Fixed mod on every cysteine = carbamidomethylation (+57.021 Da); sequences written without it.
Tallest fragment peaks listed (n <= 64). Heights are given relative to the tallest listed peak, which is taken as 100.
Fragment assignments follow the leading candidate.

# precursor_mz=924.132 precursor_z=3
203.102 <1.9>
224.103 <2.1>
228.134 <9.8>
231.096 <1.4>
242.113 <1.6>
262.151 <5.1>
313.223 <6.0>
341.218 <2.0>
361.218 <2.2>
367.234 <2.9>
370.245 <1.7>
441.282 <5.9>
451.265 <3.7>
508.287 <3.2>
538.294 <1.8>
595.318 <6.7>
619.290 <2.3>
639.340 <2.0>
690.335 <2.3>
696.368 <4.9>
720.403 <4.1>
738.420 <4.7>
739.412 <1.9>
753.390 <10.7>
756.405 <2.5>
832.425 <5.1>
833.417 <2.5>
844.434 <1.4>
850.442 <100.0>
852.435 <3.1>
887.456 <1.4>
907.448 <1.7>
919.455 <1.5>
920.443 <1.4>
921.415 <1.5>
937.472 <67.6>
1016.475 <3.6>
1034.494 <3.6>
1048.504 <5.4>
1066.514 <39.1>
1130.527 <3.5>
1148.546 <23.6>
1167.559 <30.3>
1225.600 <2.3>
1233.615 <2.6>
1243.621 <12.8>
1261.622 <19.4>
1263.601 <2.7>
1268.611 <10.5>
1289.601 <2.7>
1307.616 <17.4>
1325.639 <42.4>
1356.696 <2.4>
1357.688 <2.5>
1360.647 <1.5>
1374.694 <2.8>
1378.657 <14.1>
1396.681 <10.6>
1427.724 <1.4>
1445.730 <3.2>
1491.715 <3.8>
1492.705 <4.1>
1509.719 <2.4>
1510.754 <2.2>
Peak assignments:
y2	262.151
y3	361.218
y4	508.287
y5	595.318
y6	696.368
y7	753.390
y8	850.442
y9	937.472
y10	1066.514
y11	1167.559
y12	1268.611
y13	1325.639
y14	1396.681
b3	228.134
b4	341.218
b10	887.456
b11	1034.494
b13	1148.546
b14	1261.622
b15	1374.694
b16	1445.730
y8-H2O	832.425
y8-NH3	833.417
y9-H2O	919.455
y9-NH3	920.443
y10-H2O	1048.504
y13-H2O	1307.616
y14-H2O	1378.657
y14-NH3(2+)	690.335
y15-NH3	1492.705
y26-NH3(2+)	1263.601
b6-H2O	451.265
b7-H2O	538.294
b8-H2O	639.340
b9-H2O	738.420
b11-H2O	1016.475
b13-H2O	1130.527
b14-H2O	1243.621
b15-H2O	1356.696
b16-H2O	1427.724
a4	313.223
int. TT	203.102
int. SPG-H2O	224.103
int. TE	231.096
int. SPG	242.113
b15-H2O isotope	1357.688
Rank 1: GLGLGASTVMM[+15.9949]GGLLAGTTESPGTSFVSR (85%) or GLGLGASTVM[+15.9949]MGGLLAGTTESPGTSFVSR (15%)
PTMs: oxidation on M11
Elemental formula: C117H196N32O41S2
Calculated monoisotopic mass: 2769.3677 Da
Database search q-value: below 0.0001
Protein's organism: Sordaria macrospora
Neutral mass: 2769.374 Da

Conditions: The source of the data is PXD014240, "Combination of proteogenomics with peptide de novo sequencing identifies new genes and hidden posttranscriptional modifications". The sample was obtained from Sordaria macrospora. The sample: strain: R19027 (wild type); genotype: wild type; genome: PRJNA391581; material: mycelium; time: 7 days; medium: BMM liquid medium; method: trypsin digestion, pH 8. The proteins were cleaved with trypsin.